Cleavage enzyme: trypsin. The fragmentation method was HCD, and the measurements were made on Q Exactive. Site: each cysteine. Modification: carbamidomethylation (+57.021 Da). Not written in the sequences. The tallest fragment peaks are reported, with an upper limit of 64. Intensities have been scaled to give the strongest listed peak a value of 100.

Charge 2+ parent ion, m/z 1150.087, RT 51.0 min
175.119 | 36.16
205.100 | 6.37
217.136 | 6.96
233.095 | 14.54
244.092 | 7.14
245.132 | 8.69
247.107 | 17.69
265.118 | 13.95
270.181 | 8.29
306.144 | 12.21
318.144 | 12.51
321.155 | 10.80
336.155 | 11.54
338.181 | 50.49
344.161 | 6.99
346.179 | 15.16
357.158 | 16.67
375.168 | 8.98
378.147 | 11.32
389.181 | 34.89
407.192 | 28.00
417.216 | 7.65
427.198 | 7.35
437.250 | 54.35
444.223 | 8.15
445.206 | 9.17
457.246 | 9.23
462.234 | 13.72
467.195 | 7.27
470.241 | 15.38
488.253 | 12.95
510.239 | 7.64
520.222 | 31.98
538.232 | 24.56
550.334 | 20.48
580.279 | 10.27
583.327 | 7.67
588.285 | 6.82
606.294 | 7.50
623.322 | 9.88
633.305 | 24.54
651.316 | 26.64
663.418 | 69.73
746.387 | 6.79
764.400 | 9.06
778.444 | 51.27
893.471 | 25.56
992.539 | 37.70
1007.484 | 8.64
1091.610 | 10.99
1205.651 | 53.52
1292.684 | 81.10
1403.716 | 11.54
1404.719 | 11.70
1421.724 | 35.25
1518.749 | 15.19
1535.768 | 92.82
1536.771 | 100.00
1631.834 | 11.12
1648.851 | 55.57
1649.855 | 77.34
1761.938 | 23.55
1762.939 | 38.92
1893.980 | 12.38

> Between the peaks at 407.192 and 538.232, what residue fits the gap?
That is a gap of 131.040, so it matches methionine (M) (residue mass 131.040).

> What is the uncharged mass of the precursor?
Mass (neutral) 2298.159 Da, computed as (m/z − 1.00728) × 2.

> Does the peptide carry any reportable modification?
No reportable modification.

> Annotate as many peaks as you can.
175.119 is y1 | 338.181 is y2 | 437.250 is y3 | 550.334 is y4 | 663.418 is y5 | 778.444 is y6 | 893.471 is y7 | 992.539 is y8 | 1091.610 is y9 | 1205.651 is y11 | 1292.684 is y12 | 1421.724 is y13 | 1535.768 is y14 | 1648.851 is y15 | 1761.938 is y16 | 306.144 is b3 | 407.192 is b4 | 538.232 is b5 | 651.316 is b6 | 764.400 is b7 | 1007.484 is b9 | 321.155 is y2-NH3 | 1403.716 is y13-H2O | 1518.749 is y14-NH3 | 1631.834 is y15-NH3 | 389.181 is b4-H2O | 520.222 is b5-H2O | 633.305 is b6-H2O | 746.387 is b7-H2O | 510.239 is a5 | 623.322 is a6 | 205.100 is int. TM-CO | 217.136 is int. ML-CO | 233.095 is int. TM | 244.092 is int. NE | 245.132 is int. ML | 247.107 is int. YT-H2O | 265.118 is int. YT | 318.144 is int. AYT-H2O | 336.155 is int. AYT | 346.179 is int. TML | 467.195 is int. AYTM | 1404.719 is y13-H2O 13C | 1536.771 is y14 13C | 1649.855 is y15 13C | 1762.939 is y16 13C

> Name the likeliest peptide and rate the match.
AAYTMLLNESGGVVDDLIVYR
Estimated probability: 99%